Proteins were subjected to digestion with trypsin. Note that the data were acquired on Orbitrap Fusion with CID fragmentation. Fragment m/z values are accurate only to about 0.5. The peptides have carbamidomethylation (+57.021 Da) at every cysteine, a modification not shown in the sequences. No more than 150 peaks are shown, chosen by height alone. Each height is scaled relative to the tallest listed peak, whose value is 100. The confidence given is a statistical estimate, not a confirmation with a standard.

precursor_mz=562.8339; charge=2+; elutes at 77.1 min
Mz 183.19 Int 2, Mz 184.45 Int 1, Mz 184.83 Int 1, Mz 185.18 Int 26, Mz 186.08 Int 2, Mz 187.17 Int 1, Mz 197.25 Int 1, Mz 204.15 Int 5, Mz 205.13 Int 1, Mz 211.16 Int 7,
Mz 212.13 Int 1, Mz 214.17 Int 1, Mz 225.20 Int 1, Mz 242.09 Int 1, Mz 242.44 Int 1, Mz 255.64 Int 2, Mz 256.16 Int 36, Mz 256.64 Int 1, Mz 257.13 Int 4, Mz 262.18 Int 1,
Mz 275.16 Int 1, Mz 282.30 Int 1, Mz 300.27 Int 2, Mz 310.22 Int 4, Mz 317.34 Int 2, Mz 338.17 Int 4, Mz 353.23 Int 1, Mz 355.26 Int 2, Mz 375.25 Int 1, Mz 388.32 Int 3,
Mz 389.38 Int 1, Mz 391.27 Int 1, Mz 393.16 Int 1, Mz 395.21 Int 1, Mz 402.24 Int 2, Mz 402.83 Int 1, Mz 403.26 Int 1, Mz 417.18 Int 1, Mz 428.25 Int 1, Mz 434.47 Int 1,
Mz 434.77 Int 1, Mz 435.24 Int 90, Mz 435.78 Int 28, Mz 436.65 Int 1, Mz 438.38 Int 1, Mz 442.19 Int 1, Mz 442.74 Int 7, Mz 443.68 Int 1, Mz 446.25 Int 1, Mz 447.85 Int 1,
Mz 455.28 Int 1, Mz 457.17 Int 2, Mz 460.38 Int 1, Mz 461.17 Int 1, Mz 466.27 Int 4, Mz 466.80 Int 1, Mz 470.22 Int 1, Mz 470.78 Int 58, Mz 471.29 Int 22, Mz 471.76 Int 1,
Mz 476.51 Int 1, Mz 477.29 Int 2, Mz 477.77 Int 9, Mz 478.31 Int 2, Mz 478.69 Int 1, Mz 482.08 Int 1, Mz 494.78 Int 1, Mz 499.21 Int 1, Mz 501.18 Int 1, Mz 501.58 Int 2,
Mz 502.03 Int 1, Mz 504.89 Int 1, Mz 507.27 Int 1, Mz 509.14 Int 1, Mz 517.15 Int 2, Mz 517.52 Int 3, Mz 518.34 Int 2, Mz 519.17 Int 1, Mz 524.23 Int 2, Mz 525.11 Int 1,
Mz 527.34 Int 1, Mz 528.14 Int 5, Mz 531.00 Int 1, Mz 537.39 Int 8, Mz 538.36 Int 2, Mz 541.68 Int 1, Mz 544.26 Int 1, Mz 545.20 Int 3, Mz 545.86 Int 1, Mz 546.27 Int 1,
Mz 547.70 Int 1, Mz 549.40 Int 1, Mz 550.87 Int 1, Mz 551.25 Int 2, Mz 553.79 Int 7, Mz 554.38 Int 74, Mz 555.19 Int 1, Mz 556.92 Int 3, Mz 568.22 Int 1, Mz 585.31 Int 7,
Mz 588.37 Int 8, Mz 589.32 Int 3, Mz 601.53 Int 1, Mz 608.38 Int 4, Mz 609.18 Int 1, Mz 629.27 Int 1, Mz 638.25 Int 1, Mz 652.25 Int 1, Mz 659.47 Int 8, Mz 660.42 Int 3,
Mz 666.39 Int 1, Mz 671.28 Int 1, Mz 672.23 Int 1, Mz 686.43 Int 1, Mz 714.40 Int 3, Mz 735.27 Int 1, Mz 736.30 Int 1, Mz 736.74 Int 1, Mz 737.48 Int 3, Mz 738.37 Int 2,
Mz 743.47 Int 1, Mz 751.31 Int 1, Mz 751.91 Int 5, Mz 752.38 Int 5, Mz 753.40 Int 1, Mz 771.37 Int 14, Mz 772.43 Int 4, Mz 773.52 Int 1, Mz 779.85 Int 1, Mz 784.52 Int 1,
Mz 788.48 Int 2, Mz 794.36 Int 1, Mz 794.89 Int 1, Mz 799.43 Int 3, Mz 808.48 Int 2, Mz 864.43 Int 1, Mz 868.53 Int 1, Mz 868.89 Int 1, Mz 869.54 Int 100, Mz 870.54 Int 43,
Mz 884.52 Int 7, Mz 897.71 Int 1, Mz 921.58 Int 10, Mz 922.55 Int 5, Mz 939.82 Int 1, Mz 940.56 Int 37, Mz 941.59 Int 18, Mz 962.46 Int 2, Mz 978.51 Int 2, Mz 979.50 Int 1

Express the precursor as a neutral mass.
1123.653 Da, the result of (m/z minus 1.00728) times 2.

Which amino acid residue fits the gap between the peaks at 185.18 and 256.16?
The observed gap, 70.98, agrees with the residue mass of alanine (A), 71.04.

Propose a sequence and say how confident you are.
1. ALAPIAAEALGK (confident)

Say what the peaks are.
185.18,b(2)
204.15,y(2)
256.16,b(3)
317.34,y(3)
388.32,y(4)
389.38,y(4) isotope
435.24,y(9) 2+
466.27,b(5)
470.78,y(10) 2+
537.39,b(6)
538.36,b(6) isotope
588.37,y(6)
589.32,y(6) isotope
608.38,b(7)
659.47,y(7)
660.42,y(7) isotope
737.48,b(8)
738.37,b(8) isotope
869.54,y(9)
870.54,y(9) isotope
921.58,b(10)
940.56,y(10)
941.59,y(10) isotope

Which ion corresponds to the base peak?
Peak m/z 869.54 -> y(9): the last 9 residues (PIAAEALGK), charge 1+.

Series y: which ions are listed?
y2, y3, y4, y6, y7, y9 and y10.

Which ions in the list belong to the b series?
b2, b3, b5, b6, b7, b8 and b10.